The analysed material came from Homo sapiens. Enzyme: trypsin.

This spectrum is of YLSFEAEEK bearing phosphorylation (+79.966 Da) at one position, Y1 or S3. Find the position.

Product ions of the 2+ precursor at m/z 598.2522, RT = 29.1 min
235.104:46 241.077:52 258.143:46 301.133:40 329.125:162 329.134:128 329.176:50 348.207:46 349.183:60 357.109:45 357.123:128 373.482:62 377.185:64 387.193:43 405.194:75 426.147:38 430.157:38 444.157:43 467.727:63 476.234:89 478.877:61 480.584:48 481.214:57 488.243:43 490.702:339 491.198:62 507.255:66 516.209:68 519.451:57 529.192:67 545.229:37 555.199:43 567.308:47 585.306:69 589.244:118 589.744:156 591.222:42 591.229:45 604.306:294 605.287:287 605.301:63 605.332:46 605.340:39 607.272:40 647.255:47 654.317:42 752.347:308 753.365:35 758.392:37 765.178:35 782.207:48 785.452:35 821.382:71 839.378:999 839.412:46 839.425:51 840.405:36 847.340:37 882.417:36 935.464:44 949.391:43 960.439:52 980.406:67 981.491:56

b2 at 357.123 and y7 at 839.378 can be explained by Y1 but not by S3. The modification is on Y1: Y[+79.9663]LSFEAEEK.

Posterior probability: 0.99
Identified fragments: 405.194 y3, 476.234 y4, 605.287 y5, 752.347 y6, 839.378 y7, 357.123 b2, 444.157 b3, 591.222 b4, 258.143 y2-H2O, 387.193 y3-H2O, 821.382 y7-H2O, 467.727 y8-H2O 2+, 426.147 b3-H2O, 329.125 a2, 589.244 p-H2O 2+, 589.744 p-NH3 2+